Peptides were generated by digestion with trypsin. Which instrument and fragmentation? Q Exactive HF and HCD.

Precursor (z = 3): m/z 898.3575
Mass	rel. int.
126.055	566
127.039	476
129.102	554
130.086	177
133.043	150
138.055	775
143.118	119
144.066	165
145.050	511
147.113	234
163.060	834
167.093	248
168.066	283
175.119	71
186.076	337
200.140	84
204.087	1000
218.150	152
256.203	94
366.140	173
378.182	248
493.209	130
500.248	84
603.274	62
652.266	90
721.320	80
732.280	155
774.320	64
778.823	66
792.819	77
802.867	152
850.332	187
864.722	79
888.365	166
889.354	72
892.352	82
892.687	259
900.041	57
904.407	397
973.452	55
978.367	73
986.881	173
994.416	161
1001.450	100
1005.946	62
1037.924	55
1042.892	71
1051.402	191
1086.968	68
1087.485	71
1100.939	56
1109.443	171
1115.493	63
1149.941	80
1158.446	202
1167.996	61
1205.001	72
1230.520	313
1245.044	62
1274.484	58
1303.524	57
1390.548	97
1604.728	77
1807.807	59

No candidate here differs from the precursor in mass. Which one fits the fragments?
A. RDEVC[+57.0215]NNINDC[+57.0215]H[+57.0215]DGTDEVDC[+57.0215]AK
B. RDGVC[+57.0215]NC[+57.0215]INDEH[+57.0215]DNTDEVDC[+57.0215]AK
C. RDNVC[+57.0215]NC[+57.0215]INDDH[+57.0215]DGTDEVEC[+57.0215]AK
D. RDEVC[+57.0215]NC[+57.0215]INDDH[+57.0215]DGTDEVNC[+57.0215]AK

Option A.

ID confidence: 0.90
Peak identities:
129.102  y1-H2O
1230.520  b10
892.687  parent-NH3³⁺
378.182  y3
147.113  y1
1158.446  b19²⁺
1051.402  b17²⁺
850.332  b13²⁺
130.086  y1-NH3
986.881  b16²⁺
1109.443  y10
888.365  b7
994.416  y9
732.280  y12²⁺
218.150  y2
133.043  Imm-C(cam)
493.209  y4
1001.450  b8
1390.548  b11
652.266  y11²⁺
500.248  b4
200.140  y2-H2O
892.352  parent-H2O³⁺
1149.941  b19-NH3²⁺
721.320  y6
792.819  b12²⁺
978.367  b16-NH3²⁺
1042.892  b17-NH3²⁺
774.320  b6
1115.493  b9
1303.524  y11
1100.939  b18²⁺
973.452  a8